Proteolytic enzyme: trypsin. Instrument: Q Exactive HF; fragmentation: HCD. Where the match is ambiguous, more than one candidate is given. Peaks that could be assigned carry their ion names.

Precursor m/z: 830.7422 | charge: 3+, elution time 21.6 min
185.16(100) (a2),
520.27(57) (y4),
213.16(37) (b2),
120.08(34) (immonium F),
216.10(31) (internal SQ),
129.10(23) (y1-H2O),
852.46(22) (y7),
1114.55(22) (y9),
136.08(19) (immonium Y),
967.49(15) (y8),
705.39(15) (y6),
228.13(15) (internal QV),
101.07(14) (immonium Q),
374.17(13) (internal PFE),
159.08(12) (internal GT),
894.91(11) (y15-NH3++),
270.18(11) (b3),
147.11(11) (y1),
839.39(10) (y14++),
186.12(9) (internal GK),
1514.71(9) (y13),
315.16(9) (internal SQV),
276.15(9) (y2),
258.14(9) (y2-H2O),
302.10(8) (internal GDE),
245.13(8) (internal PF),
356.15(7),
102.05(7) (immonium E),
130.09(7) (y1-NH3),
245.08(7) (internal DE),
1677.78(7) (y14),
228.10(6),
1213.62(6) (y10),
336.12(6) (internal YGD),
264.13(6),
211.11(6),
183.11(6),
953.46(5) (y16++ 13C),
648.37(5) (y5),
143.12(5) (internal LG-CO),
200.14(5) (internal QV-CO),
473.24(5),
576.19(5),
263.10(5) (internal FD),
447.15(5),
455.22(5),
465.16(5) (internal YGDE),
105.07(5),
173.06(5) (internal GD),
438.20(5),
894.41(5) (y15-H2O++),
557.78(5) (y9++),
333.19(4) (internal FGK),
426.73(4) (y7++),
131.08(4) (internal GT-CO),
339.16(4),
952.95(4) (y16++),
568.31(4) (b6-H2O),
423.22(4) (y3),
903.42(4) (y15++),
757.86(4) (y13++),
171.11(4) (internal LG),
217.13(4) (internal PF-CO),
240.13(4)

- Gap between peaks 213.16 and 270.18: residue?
  A residue mass of 57.02, that of glycine (G), matches the observed gap of 57.02.

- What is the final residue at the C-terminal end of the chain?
  Lysine, symbol K.

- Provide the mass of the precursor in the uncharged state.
  Mass (neutral) 2489.205 Da, computed as (m/z − 1.00728) × 3.

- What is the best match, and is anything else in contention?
  VLGTSQVQYGDEVFDFGKPFEK
Assignment confidence: 99%

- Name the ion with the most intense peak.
  The peak at m/z 185.16 comes from a2, that is, the first 2 residues (VL), charge 1+, minus CO.

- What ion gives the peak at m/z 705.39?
  The signal at m/z 705.39 is annotated y6: the last 6 residues (GKPFEK), charge 1+.